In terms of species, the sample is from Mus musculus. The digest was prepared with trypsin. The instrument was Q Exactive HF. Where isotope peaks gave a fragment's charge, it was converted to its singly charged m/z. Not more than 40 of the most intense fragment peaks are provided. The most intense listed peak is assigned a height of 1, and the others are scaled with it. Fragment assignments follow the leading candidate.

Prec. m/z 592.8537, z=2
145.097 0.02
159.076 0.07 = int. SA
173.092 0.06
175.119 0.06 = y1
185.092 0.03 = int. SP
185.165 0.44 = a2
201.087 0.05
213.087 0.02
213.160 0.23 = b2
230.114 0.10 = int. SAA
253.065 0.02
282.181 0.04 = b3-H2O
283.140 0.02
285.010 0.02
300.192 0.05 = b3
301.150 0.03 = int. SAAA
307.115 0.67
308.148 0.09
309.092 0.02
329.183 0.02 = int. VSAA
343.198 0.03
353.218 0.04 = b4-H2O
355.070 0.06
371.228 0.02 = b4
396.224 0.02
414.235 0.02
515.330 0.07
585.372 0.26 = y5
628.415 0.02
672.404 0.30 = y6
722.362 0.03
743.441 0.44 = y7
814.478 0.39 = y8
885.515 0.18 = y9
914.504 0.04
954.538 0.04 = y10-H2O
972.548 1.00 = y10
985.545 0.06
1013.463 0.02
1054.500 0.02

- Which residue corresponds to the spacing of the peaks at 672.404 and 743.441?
  The gap comes to 71.037. The residue that fits is alanine (A), residue mass 71.037.

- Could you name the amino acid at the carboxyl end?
  Arginine, symbol R.

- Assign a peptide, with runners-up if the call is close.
  - LVSAAASPSLIR, 0.99

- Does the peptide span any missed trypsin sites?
  The peptide contains none.